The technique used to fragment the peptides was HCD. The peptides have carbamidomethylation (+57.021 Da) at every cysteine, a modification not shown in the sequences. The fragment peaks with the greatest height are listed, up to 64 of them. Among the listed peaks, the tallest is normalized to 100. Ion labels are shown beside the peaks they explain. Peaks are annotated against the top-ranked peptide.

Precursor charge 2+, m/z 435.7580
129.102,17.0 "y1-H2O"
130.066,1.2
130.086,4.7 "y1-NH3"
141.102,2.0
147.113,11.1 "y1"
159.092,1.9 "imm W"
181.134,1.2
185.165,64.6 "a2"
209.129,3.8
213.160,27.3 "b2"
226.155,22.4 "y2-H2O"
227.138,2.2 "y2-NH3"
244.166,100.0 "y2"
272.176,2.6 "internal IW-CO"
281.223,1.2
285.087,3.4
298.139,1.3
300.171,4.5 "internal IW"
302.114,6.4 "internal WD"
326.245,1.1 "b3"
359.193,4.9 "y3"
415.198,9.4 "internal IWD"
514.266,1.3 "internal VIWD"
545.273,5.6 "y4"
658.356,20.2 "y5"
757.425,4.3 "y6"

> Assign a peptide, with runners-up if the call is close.
IVIWDPK
Chance of being right: 0.99
Other possibilities: none

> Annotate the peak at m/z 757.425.
m/z 757.425 = y6; the last 6 residues (VIWDPK), charge 1+.